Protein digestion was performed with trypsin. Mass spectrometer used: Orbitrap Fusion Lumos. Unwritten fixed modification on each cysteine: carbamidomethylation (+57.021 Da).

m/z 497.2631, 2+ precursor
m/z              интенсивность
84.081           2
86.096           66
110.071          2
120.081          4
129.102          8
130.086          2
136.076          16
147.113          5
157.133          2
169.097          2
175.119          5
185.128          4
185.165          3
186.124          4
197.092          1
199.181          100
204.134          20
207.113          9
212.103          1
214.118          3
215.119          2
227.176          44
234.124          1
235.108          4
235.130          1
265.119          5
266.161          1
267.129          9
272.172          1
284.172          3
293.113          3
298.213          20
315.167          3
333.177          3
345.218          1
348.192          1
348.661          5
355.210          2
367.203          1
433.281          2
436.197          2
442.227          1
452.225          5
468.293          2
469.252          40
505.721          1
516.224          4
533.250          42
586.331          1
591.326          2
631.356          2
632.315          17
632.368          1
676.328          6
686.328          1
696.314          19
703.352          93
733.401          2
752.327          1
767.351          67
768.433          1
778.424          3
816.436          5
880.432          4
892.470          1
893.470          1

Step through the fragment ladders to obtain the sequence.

Taking the precursor at m/z 497.2631 with its charge of 2+, we get a neutral mass of 992.512 Da.

Here is the y series, read from the C-terminus and starting from water plus a proton (19.018):
y1 175.119: +156.101 = R
y3 436.197: +261.078 = tentatively C(+57.02) + T, or M(+15.99) + N, order unknown
y4 533.250: +97.053 = P
y5 696.314: +163.064 = Y
y6 767.351: +71.037 = A
y7 880.432: +113.081 = L/I
What remains between the final y ion and the whole peptide (MH+)? 113.09 = L/I

b ions, from the N-terminus, starting at a proton (1.007):
b2 227.176: +226.169 = possibly L/I + L/I
b3 298.213: +71.037 = A

Together the steps give LLAYP[gap 261.078]R, with each open stretch written as its mass. Read L as L or I.

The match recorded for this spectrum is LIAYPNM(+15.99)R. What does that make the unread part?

NM(+15.99) weighs 261.078, for the gap of 261.078.
Its calculated mass is 992.511 Da, and the precursor gives 992.512.

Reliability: very strong, 99%
Interpreted peaks: 86.10: imm. L/I, 136.08: imm. Y, 157.13: internal-IA-CO, 175.12: y1, 185.13: internal-IA, 199.18: a2, 207.11: internal-AY-CO, 212.10: internal-PN, 227.18: b2, 235.11: internal-AY, 235.13: y4-CH4SO 2+, 267.13: y4 2+, 298.21: b3, 348.19: internal-IAY, 348.66: y5 2+, 436.20: y3, 469.25: y4-CH4SO, 516.22: y4-NH3, 533.25: y4, 632.32: y5-CH4SO, 696.31: y5, 703.35: y6-CH4SO, 767.35: y6, 816.44: y7-CH4SO, 880.43: y7
Another precursor seems to contribute: VNFYIAHK [z=2] - 147.11: y1, 214.12: b2, 284.17: y2, 355.21: y3, 468.29: y4, 631.36: y5, 778.42: y6, 892.47: y7